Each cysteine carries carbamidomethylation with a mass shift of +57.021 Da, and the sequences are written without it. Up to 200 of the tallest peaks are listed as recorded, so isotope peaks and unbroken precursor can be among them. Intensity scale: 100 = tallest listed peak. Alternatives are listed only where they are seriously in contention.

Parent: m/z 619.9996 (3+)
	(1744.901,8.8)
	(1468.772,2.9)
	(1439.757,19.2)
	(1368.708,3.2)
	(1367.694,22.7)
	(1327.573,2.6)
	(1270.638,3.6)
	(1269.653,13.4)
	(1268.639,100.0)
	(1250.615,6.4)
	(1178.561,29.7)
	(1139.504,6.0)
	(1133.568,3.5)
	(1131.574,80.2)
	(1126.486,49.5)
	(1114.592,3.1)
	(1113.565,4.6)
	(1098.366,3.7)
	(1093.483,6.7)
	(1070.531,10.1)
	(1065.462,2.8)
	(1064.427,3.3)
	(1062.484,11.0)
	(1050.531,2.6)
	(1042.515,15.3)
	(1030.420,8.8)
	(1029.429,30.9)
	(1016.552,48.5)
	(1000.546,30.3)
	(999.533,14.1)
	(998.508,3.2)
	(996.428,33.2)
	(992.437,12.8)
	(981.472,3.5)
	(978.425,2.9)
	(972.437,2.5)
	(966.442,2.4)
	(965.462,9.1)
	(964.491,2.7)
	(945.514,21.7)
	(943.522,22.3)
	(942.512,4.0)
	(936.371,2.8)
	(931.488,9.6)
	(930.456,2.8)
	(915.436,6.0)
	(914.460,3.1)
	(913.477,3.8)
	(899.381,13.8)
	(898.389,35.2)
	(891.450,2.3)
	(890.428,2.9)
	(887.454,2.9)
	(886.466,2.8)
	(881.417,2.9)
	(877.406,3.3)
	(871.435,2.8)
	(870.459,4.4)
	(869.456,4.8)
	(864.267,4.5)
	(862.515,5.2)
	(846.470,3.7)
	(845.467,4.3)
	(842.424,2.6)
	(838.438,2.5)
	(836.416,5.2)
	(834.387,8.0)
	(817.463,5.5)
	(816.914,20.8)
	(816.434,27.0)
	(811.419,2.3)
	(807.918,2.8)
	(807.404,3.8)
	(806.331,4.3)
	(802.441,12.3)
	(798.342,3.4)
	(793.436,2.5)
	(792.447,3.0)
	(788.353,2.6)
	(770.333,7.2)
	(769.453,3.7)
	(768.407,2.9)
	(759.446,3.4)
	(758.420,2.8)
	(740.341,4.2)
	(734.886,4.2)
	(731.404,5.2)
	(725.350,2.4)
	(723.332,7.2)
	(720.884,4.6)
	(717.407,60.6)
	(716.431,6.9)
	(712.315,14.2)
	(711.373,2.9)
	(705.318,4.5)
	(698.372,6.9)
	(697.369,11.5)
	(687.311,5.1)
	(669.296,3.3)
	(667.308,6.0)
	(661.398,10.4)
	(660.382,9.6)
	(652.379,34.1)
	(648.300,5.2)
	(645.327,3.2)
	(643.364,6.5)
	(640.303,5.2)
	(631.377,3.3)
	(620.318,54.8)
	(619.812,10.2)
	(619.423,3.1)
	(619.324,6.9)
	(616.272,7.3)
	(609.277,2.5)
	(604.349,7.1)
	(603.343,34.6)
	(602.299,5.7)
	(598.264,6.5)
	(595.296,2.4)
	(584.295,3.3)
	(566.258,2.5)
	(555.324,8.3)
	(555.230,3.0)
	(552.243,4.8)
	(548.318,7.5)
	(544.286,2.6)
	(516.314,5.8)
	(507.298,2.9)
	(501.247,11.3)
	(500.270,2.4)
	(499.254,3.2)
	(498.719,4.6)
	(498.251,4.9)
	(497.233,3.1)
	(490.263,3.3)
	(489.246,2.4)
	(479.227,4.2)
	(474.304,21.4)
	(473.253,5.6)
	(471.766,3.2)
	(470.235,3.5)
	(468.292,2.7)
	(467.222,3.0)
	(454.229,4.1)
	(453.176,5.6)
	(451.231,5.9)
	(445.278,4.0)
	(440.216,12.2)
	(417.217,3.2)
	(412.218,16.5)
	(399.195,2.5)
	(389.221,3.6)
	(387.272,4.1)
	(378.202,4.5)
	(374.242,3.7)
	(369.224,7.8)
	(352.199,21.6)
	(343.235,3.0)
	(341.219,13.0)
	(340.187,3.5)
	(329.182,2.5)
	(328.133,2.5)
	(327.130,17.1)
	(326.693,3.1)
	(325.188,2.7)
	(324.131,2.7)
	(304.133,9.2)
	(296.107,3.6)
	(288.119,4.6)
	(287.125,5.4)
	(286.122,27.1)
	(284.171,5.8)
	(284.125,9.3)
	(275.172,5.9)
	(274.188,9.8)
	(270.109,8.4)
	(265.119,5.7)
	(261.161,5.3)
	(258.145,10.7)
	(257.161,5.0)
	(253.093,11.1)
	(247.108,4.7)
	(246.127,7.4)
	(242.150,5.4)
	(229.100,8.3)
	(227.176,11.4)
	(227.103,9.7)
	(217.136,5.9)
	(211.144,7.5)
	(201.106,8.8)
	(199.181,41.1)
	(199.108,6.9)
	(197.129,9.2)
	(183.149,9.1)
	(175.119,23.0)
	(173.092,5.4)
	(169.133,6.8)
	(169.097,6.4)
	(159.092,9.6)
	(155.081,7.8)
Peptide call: LIYTVHDAEVGWSVLR (0.75); else LIYTVHDAEVGWSVIR (0.20)
Ion assignments (best match): 159.09 = imm W, 175.12 = y1, 199.18 = a2, 227.18 = b2, 324.13 = int. HDA, 378.20 = int. IYT, 387.27 = y3, 453.18 = int. HDAE, 474.30 = y4, 500.27 = y9-NH3++, 501.25 = int. YTVH, 660.38 = y5, 717.41 = y6, 734.89 = y13++, 807.40 = y14-H2O++, 913.48 = b8, 945.51 = y8, 999.53 = y9-NH3, 1016.55 = y9, 1042.52 = b9, 1113.57 = y10-H2O, 1131.57 = y10, 1250.62 = y11-H2O, 1268.64 = y11, 1367.69 = y12, 1368.71 = y12 iso1, 1744.90 = y15

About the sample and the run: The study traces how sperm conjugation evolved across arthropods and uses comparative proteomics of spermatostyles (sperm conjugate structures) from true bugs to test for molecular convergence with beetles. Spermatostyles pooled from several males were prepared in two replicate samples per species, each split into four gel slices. Sample details: organism: Cuerna striata; material: spermatostyles (pooled from several males); extract: SDS-PAGE gel slice, in-gel tryptic digest; fraction: gel slice 2. Proteins were subjected to digestion with trypsin. Instrument for these spectra: Orbitrap Fusion Lumos.